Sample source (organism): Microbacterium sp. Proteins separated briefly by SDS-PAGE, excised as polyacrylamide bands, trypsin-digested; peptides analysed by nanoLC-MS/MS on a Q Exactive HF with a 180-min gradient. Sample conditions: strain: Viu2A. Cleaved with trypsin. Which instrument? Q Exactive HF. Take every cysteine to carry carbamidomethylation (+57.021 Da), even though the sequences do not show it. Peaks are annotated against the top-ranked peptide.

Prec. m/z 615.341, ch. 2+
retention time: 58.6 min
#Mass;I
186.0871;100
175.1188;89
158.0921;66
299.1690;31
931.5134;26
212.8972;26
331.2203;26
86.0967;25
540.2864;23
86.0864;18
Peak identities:
mz,ion
175.1188,y1
331.2203,y2
931.5134,y8
186.0871,b2
299.1690,b3
540.2864,y4-17
158.0921,a2
86.0967,L/I immonium
ID: NALGGFLPERR
Confidence in the match: 90%
Modified residues: none | Molecular formula: C54H88N18O15 | Calculated mass: 1228.6677 Da | Explained intensity: 90% | Measured neutral mass: 1228.667 Da